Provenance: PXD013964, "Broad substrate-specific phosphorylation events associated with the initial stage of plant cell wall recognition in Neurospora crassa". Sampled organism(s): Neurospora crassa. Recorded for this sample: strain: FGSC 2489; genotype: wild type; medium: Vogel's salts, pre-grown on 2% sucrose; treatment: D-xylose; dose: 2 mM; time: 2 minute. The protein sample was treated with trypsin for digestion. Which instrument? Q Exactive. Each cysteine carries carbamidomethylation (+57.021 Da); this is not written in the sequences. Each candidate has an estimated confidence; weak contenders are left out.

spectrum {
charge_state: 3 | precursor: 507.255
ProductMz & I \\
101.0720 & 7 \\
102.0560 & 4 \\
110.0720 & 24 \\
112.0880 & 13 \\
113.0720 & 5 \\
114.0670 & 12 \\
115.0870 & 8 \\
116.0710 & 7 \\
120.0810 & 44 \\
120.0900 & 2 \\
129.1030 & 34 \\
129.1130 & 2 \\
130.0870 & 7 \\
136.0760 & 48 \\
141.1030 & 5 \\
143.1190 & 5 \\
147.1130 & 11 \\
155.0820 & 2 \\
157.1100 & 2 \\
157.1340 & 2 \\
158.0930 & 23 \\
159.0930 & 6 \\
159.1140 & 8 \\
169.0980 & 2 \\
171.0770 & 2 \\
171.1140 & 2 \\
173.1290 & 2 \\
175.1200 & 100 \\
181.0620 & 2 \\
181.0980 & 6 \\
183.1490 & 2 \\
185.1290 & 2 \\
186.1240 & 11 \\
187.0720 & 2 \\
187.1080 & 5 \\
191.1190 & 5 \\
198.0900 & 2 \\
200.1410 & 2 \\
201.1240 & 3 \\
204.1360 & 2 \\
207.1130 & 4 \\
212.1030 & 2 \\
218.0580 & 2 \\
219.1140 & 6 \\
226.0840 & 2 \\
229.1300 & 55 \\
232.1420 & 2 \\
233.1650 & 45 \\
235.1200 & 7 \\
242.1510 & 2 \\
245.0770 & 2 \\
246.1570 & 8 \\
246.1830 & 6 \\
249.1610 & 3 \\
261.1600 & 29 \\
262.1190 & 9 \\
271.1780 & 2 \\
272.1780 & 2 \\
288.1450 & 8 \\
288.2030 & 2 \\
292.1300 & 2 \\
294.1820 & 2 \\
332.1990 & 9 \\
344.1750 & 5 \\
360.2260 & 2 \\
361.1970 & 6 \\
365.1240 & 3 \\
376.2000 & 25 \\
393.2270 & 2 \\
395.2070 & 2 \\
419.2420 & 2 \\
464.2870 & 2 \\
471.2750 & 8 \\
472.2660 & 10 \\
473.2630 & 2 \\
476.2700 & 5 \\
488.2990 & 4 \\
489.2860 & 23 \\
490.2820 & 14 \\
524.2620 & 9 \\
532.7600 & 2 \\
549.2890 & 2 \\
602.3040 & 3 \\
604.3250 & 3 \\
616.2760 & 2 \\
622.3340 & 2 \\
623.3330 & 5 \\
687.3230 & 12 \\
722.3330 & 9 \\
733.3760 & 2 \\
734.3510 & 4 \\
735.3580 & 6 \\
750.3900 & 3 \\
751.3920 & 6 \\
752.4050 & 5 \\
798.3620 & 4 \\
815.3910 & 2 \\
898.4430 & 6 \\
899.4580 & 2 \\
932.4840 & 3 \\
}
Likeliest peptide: HPALANTQYYWR (prob. 0.99)
Calculated mass: 1518.7368 Da
Intensity explained: 36%
Protein match: Alpha-1,2-mannosyltransferase (NCU01388, Q1K6Z7)
Organism: Neurospora crassa
Peaks accounted for: y1 (175.1200); imm. Y (136.0760); imm. H (110.0720); y1-NH3 (158.0930); b5 (490.2820); imm. R-NH3 (112.0880); y4 (687.3230); b5-H2O (472.2660); y3 (524.2620); b3-H2O (288.1450); imm. Q (101.0720); b2 (235.1200); y2 (361.1970); imm. W (159.0930); y2-NH3 (344.1750); y5-NH3 (798.3620); b6 (604.3250); b4 (419.2420); y1-H2O (157.1100); y5 (815.3910); imm. R (129.1130)